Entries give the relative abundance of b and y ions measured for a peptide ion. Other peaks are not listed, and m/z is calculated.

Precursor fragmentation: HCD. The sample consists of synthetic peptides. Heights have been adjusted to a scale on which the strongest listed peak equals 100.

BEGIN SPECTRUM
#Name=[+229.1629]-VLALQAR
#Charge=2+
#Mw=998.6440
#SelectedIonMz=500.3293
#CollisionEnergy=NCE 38
(175.119,61) [y1]
(246.156,9) [y2]
(329.239,39) [b1]
(374.215,5) [y3]
(442.323,31) [b2]
(487.299,8) [y4]
(513.360,100) [b3]
(558.336,19) [y5]
(626.444,55) [b4]
(671.420,53) [y6]
(754.502,28) [b5]
END SPECTRUM

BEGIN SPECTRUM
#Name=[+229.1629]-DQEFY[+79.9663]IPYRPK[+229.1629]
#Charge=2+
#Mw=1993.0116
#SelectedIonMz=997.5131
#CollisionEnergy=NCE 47
(345.197,95) [b1]
(376.276,25) [y1]
(473.256,36) [b2]
(473.328,100) [y2]
(602.298,69) [b3]
(629.430,6) [y3]
(749.367,50) [b4]
(889.546,19) [y5]
(992.396,13) [b5]
(1002.630,4) [y6]
END SPECTRUM

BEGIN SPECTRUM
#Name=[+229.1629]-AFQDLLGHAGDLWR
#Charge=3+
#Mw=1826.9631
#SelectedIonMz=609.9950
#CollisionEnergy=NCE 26
(427.717,60) [y7^2+]
(456.228,60) [y8^2+]
(474.282,40) [y3]
(512.770,20) [y9^2+]
(556.309,60) [b8^2+]
(569.312,40) [y10^2+]
(591.827,40) [b9^2+]
(646.331,60) [y5]
(677.851,40) [b11^2+]
(691.361,100) [b4]
(717.368,80) [y6]
(804.445,60) [b5]
(854.427,20) [y7]
(911.448,60) [y8]
(917.529,40) [b6]
(974.551,60) [b7]
END SPECTRUM

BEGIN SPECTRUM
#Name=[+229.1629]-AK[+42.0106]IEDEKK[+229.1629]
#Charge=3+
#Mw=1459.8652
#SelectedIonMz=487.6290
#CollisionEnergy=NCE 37
(236.160,23) [b2^2+]
(252.689,18) [y2^2+]
(292.702,4) [b3^2+]
(301.207,8) [b1]
(317.210,21) [y3^2+]
(374.724,22) [y4^2+]
(376.276,100) [y1]
(439.245,5) [y5^2+]
(471.313,85) [b2]
(504.371,30) [y2]
(580.840,4) [y7^2+]
(584.397,35) [b3]
(633.413,17) [y3]
(713.440,19) [b4]
(748.440,22) [y4]
(828.466,30) [b5]
(877.483,10) [y5]
(957.509,5) [b6]
END SPECTRUM

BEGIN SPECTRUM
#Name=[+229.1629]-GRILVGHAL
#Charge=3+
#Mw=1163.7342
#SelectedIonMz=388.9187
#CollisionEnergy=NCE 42
(132.102,55) [y1]
(203.139,14) [y2]
(222.150,100) [b2^2+]
(278.692,20) [b3^2+]
(287.192,10) [b1]
(335.234,53) [b4^2+]
(384.768,27) [b5^2+]
(413.279,97) [b6^2+]
(443.293,15) [b2]
(481.809,4) [b7^2+]
(556.377,8) [b3]
(669.461,18) [b4]
(768.529,7) [b5]
(825.551,14) [b6]
END SPECTRUM